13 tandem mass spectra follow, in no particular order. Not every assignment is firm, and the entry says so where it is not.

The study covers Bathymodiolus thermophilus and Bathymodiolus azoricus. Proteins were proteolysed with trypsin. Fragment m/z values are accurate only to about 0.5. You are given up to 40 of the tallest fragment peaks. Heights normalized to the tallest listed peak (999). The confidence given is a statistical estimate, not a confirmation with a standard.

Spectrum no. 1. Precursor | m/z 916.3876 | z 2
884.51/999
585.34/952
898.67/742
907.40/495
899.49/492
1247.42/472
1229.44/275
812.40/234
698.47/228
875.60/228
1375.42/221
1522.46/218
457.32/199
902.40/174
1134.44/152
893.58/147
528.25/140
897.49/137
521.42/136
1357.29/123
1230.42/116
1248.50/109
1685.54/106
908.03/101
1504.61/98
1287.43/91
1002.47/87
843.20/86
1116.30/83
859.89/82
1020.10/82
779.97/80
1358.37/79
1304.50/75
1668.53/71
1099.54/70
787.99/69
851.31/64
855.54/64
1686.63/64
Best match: unassigned
Neutral mass: 1830.761 Da

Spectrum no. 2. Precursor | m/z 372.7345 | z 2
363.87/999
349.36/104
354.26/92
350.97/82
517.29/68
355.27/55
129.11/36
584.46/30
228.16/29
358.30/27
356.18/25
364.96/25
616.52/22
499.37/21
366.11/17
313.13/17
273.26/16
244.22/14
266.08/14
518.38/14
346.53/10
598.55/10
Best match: no reliable match
Neutral mass: 743.454 Da

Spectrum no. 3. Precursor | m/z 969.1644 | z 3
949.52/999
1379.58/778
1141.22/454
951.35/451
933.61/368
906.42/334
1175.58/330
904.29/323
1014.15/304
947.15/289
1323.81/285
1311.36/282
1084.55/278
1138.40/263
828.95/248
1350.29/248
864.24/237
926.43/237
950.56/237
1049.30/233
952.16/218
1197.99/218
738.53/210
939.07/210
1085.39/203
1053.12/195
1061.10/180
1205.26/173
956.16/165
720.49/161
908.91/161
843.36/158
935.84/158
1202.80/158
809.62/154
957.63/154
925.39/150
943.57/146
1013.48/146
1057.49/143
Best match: unidentified
Neutral mass: 2904.471 Da

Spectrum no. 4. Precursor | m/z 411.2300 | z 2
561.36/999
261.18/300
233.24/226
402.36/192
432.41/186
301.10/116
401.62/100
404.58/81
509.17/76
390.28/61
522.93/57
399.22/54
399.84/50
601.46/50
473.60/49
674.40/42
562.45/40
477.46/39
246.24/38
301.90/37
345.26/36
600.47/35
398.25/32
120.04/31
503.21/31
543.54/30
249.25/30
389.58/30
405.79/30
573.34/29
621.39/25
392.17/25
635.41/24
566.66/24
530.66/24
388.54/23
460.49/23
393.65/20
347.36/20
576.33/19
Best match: FLESVAR
Confidence: 85%
Competing matches: anything else 15%
Intensity explained: 64%
Neutral mass: 820.445 Da
Stretches of unproven order: A6-R7
Ion assignments:
561.36/999 = y(5)
261.18/300 = b(2)
233.24/226 = a(2)
402.36/192 = precursor-H2O++
432.41/186 = y(4)
301.10/116 = ?
401.62/100 = ?
404.58/81 = ?
509.17/76 = ?
390.28/61 = b(3)
522.93/57 = ?
399.22/54 = ?
399.84/50 = ?
601.46/50 = ?
473.60/49 = ?
674.40/42 = y(6)
562.45/40 = y(5) isotope
477.46/39 = ?
246.24/38 = y(2)
301.90/37 = ?
345.26/36 = y(3)
600.47/35 = ?
398.25/32 = ?
120.04/31 = ?
503.21/31 = ?
543.54/30 = ?
249.25/30 = ?
389.58/30 = ?
405.79/30 = ?
573.34/29 = ?
621.39/25 = ?
392.17/25 = ?
635.41/24 = ?
566.66/24 = ?
530.66/24 = ?
388.54/23 = ?
460.49/23 = ?
393.65/20 = ?
347.36/20 = ?
576.33/19 = b(5)

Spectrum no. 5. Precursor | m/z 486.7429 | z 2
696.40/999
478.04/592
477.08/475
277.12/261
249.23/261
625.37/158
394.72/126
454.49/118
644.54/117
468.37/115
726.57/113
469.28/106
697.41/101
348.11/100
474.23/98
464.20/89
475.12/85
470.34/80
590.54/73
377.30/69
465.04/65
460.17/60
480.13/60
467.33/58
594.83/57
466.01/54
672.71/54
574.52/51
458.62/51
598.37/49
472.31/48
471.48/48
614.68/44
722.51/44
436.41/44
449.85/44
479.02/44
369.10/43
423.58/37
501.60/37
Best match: YIAFTSDR
Confidence: 75%
Competing matches: anything else 25%
Neutral mass: 971.471 Da
Ion assignments:
696.40/999 = y(6)
478.04/592 = precursor-H2O++
477.08/475 = ?
277.12/261 = b(2)
249.23/261 = a(2)
625.37/158 = y(5)
394.72/126 = ?
454.49/118 = ?
644.54/117 = ?
468.37/115 = ?
726.57/113 = ?
469.28/106 = ?
697.41/101 = y(6) isotope
348.11/100 = b(3)
474.23/98 = ?
464.20/89 = ?
475.12/85 = ?
470.34/80 = ?
590.54/73 = ?
377.30/69 = y(3)
465.04/65 = ?
460.17/60 = y(4)-H2O
480.13/60 = ?
467.33/58 = a(4)
594.83/57 = ?
466.01/54 = ?
672.71/54 = ?
574.52/51 = ?
458.62/51 = ?
598.37/49 = ?
472.31/48 = ?
471.48/48 = ?
614.68/44 = ?
722.51/44 = ?
436.41/44 = ?
449.85/44 = ?
479.02/44 = ?
369.10/43 = ?
423.58/37 = ?
501.60/37 = ?

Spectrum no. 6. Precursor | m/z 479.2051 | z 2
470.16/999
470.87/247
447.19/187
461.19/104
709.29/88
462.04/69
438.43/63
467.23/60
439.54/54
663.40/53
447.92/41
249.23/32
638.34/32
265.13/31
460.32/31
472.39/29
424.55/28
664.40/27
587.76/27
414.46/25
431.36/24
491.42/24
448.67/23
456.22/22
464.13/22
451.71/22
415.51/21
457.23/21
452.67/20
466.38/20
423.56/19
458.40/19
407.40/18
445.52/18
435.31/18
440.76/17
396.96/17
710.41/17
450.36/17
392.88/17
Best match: no peptide assigned
Neutral mass: 956.396 Da

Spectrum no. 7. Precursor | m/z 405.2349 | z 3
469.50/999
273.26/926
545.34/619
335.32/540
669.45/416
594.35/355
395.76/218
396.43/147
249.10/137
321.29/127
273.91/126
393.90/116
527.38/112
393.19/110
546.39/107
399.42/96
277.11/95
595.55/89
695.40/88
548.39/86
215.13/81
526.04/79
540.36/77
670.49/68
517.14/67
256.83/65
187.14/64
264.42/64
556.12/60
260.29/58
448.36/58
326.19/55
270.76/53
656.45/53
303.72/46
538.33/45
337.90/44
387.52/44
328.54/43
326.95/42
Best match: LKNALEPSSVR
Confidence: 80%
Competing matches: anything else 20%
Neutral mass: 1212.683 Da
Ion assignments:
469.50/999 = ?
273.26/926 = y(5)++
545.34/619 = y(5)
335.32/540 = b(6)++
669.45/416 = b(6)
594.35/355 = ?
395.76/218 = ?
396.43/147 = ?
249.10/137 = ?
321.29/127 = ?
273.91/126 = ?
393.90/116 = ?
527.38/112 = ?
393.19/110 = ?
546.39/107 = y(5) isotope
399.42/96 = ?
277.11/95 = ?
595.55/89 = ?
695.40/88 = ?
548.39/86 = ?
215.13/81 = ?
526.04/79 = ?
540.36/77 = b(5)
670.49/68 = b(6) isotope
517.14/67 = ?
256.83/65 = ?
187.14/64 = ?
264.42/64 = ?
556.12/60 = ?
260.29/58 = ?
448.36/58 = y(4)
326.19/55 = ?
270.76/53 = b(5)++
656.45/53 = ?
303.72/46 = ?
538.33/45 = ?
337.90/44 = y(6)++
387.52/44 = ?
328.54/43 = ?
326.95/42 = ?

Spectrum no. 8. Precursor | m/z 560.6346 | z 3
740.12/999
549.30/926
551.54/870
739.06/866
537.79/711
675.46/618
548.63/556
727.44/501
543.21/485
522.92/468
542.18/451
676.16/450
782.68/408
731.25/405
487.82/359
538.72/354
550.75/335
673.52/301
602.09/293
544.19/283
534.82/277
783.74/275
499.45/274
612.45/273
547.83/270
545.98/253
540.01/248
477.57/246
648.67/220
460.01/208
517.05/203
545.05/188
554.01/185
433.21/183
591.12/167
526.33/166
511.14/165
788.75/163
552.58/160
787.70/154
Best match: NSEFKPLHDINPLR
Confidence: 98%
Intensity explained: 33%
Neutral mass: 1678.882 Da
Stretches of unproven order: P6-H8, P12-R14
Ion assignments:
740.12/999 = y(12)++
549.30/926 = ?
551.54/870 = ?
739.06/866 = ?
537.79/711 = y(9)++
675.46/618 = y(11)++
548.63/556 = ?
727.44/501 = y(6)
543.21/485 = ?
522.92/468 = y(13)+++
542.18/451 = ?
676.16/450 = ?
782.68/408 = ?
731.25/405 = ?
487.82/359 = ?
538.72/354 = ?
550.75/335 = ?
673.52/301 = ?
602.09/293 = y(10)++
544.19/283 = ?
534.82/277 = b(9)++
783.74/275 = ?
499.45/274 = y(4)
612.45/273 = y(5)
547.83/270 = ?
545.98/253 = ?
540.01/248 = ?
477.57/246 = b(8)++
648.67/220 = b(11)++
460.01/208 = ?
517.05/203 = ?
545.05/188 = ?
554.01/185 = ?
433.21/183 = ?
591.12/167 = ?
526.33/166 = ?
511.14/165 = ?
788.75/163 = ?
552.58/160 = ?
787.70/154 = ?

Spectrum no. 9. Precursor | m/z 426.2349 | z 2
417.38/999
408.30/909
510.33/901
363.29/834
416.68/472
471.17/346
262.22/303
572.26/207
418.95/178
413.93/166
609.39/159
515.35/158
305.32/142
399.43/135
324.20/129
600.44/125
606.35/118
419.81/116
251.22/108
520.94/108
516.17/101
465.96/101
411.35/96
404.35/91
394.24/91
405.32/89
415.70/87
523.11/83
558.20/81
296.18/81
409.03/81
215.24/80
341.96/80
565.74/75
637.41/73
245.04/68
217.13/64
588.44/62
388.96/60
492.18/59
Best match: not identified
Neutral mass: 850.455 Da

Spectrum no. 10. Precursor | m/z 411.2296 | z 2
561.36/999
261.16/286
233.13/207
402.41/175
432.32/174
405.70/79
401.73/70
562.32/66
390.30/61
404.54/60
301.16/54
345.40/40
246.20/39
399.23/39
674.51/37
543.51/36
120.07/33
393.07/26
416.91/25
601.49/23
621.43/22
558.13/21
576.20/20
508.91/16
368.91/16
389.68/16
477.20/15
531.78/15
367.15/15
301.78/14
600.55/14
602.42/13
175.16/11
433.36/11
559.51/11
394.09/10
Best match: FLESVAR
Confidence: 95%
Intensity explained: 76%
Neutral mass: 820.445 Da
Stretches of unproven order: none
Ion assignments:
561.36/999 = y(5)
261.16/286 = b(2)
233.13/207 = a(2)
402.41/175 = precursor-H2O++
432.32/174 = y(4)
405.70/79 = ?
401.73/70 = ?
562.32/66 = y(5) isotope
390.30/61 = b(3)
404.54/60 = ?
301.16/54 = ?
345.40/40 = y(3)
246.20/39 = y(2)
399.23/39 = ?
674.51/37 = y(6)
543.51/36 = ?
120.07/33 = ?
393.07/26 = ?
416.91/25 = ?
601.49/23 = ?
621.43/22 = ?
558.13/21 = ?
576.20/20 = ?
508.91/16 = ?
368.91/16 = ?
389.68/16 = ?
477.20/15 = ?
531.78/15 = ?
367.15/15 = ?
301.78/14 = ?
600.55/14 = ?
602.42/13 = ?
175.16/11 = y(1)
433.36/11 = y(4) isotope
559.51/11 = ?
394.09/10 = ?

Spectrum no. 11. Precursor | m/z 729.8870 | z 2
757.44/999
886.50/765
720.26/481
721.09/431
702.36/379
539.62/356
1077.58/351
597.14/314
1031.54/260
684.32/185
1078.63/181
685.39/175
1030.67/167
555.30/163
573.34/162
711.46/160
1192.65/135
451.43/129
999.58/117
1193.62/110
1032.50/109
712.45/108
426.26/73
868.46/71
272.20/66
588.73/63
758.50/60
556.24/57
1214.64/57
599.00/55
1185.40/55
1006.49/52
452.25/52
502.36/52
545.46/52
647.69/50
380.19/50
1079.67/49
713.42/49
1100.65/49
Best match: no confident match
Neutral mass: 1457.759 Da

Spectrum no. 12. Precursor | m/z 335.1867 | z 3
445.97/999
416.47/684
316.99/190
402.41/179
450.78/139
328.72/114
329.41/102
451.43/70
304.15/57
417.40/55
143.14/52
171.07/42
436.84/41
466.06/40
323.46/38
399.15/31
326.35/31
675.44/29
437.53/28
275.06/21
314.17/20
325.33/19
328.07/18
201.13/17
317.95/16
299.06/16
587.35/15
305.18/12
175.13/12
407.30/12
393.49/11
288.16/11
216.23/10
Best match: unknown
Neutral mass: 1002.538 Da

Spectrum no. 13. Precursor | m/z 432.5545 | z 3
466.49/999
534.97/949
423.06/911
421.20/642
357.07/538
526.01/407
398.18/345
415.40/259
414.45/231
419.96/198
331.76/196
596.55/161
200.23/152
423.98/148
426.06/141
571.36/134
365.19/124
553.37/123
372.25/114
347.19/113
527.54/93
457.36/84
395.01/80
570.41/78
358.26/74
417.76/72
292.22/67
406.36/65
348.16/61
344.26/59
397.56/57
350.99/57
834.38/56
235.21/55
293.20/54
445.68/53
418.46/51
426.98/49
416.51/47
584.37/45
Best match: NLHPSGHFASTK
Confidence: 90%
Intensity explained: 47%
Neutral mass: 1294.642 Da
Stretches of unproven order: N1-L2, S5-H7, A9-K12
Ion assignments:
466.49/999 = y(9)++
534.97/949 = y(10)++
423.06/911 = ?
421.20/642 = ?
357.07/538 = y(10)+++
526.01/407 = y(10)-H2O++
398.18/345 = ?
415.40/259 = ?
414.45/231 = ?
419.96/198 = ?
331.76/196 = ?
596.55/161 = ?
200.23/152 = a(2)
423.98/148 = ?
426.06/141 = ?
571.36/134 = ?
365.19/124 = b(3)
553.37/123 = y(5)
372.25/114 = b(7)++
347.19/113 = b(3)-H2O
527.54/93 = ?
457.36/84 = y(9)-H2O++
395.01/80 = ?
570.41/78 = ?
358.26/74 = ?
417.76/72 = y(8)++
292.22/67 = ?
406.36/65 = y(4)
348.16/61 = ?
344.26/59 = ?
397.56/57 = ?
350.99/57 = ?
834.38/56 = y(8)
235.21/55 = ?
293.20/54 = ?
445.68/53 = b(8)++
418.46/51 = ?
426.98/49 = ?
416.51/47 = ?
584.37/45 = ?